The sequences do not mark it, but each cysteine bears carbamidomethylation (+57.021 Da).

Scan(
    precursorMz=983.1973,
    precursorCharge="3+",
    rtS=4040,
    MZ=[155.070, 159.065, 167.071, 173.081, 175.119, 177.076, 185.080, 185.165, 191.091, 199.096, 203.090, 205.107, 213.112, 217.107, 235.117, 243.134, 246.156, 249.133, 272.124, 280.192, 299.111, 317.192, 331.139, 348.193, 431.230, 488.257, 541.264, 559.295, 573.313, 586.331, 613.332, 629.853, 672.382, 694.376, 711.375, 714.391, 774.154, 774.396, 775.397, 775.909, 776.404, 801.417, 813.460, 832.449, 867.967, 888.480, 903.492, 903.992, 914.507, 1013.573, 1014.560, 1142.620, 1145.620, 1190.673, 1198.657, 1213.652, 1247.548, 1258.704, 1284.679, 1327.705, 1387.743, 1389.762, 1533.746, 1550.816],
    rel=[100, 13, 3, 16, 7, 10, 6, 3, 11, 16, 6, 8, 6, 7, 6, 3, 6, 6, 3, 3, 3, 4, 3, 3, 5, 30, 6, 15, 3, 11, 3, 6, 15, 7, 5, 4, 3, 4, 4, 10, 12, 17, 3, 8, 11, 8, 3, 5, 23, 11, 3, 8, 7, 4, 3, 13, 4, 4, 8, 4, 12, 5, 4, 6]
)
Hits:
- LGSGSPIYLSAVLEYLAAEVLELAGNAAR (0.99)
Modifications: none
Chemical formula: C133H215N33O42
Monoisotopic mass: 2946.5702 Da
Precursor error: -0.1 ppm
Matched intensity: 36%
Bond coverage: 18 of 28
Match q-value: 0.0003
Observed mass: 2946.570 Da
Fragment annotation:
175.119  y1
246.156  y2
272.124  int AAE
317.192  y3
348.193  int YLA
488.257  y5
559.295  y6
672.382  y7
775.397  b8
801.417  y8
888.480  b9
914.507  y9
1013.573  y10
1142.620  y11
1145.620  b12
1213.652  y12
1258.704  b13
1284.679  y13
1387.743  b14
1550.816  b15

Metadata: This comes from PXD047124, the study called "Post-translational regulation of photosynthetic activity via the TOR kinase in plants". The sample is from Nicotiana benthamiana. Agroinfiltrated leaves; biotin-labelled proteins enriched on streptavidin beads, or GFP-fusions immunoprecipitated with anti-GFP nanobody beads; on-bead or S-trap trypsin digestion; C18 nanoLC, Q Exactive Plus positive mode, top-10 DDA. Sample conditions: material: leaf; treatment: vehicle (DMSO). Proteolysis: trypsin. Note that fragmentation was by HCD.